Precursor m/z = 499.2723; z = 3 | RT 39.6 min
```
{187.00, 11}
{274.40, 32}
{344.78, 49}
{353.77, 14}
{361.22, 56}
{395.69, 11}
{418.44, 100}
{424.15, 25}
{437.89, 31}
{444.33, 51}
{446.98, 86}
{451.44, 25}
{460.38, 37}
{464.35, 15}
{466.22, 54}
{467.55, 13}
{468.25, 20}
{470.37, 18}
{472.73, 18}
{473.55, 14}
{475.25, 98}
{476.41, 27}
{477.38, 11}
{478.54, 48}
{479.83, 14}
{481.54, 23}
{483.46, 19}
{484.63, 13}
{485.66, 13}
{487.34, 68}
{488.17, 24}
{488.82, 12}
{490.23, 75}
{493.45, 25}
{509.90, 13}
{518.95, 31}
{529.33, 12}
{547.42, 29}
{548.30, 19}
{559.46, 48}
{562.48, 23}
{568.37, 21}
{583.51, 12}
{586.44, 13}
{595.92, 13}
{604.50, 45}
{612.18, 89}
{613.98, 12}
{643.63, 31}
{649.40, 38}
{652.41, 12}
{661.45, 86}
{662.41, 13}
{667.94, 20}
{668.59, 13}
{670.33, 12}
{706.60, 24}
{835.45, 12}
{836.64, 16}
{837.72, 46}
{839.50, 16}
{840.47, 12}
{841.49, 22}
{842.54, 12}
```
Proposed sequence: [TMTpro]-AVSSGEGGSVSVR
Reliability: almost certain, 99%
Monoisotopic mass: 1494.7963 Da
Mass error: -0.8 ppm
Explained intensity: 48%
Bond coverage: 9 of 12
From protein: G protein-regulated inducer of neurite outgrowth 1 (Gprin1, Q3UNH4)
Position in protein: 313-325
Taxon: Mus musculus
Cleavage: one end was not made by the enzyme
Peak assignments: 418.44 (b6++), 475.25 (b8++ or b2+), 612.18 (b11++), 446.98 (b7++), 661.45 (y7+ or b12++), 361.22 (y3+), 559.46 (b10-H2O++), 604.50 (y6+), 649.40 (b4+), 460.38 (y4+), 274.40 (y2+), 518.95 (b9++), 437.89 (b7-H2O++), 547.42 (y5+), 493.45 (prec-H2O+++), 706.60 (b5+), 562.48 (b3+), 568.37 (b10++), 835.45 (b6+), 395.69 (y8++)

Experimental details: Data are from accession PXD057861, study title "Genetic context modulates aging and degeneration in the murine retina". Taxonomy: Mus musculus. The enzyme used for digestion was trypsin. Spectra were acquired by CID fragmentation; the instrument was Orbitrap Eclipse. Fragment tolerance: 0.5 m/z.